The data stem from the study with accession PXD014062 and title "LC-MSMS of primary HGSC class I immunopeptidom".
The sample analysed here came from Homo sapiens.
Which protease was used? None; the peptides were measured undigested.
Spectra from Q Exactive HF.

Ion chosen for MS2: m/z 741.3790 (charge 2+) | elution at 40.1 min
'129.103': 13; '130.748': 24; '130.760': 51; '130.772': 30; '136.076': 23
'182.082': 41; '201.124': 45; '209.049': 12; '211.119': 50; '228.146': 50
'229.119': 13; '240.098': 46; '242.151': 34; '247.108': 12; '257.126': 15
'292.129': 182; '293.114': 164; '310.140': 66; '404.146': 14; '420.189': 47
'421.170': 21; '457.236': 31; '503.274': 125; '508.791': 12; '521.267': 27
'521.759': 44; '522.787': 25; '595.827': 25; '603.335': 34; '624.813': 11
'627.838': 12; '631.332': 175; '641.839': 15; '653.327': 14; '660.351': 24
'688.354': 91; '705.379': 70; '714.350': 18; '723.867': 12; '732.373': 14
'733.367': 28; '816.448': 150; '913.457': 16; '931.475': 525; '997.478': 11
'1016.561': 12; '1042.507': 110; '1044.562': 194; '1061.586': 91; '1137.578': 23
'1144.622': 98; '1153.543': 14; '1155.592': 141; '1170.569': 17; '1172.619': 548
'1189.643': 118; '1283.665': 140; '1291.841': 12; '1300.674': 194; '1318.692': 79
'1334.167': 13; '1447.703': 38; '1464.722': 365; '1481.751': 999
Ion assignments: Y immonium at 136.076; y1 at 182.082; DL-CO internal at 201.124; b2-NH3 at 211.119; b2 at 228.146; DL internal at 229.119; LQ internal at 242.151; QQ internal at 257.126; y2-H2O at 292.129; y2-NH3 at 293.114; y2 at 310.140; y3-H2O at 420.189; y3-NH3 at 421.170; b8-H2O++ at 457.236; b4 at 503.274; b9++ at 522.787; a5 at 603.335; b5 at 631.332; b11-H2O++ at 641.839; b6 at 688.354; precursor-H2O++ at 732.373; b7 at 816.448; b8-H2O at 913.457; b8 at 931.475; a9 at 1016.561; b9 at 1044.562; a10 at 1144.622; b10-NH3 at 1155.592; b10 at 1172.619; b11 at 1300.674; precursor at 1481.751
Putative peptide: ARFQQGKDLQQY, probability 99%
Modifications: none
Calculated mass: 1480.7423 Da
Precursor error: +0.8 ppm
Matched intensity: 73%
Backbone bonds with an ion: 9 of 11
Neutral mass: 1480.743 Da
Residues whose order the peaks leave open: A1-R2, F3-Q4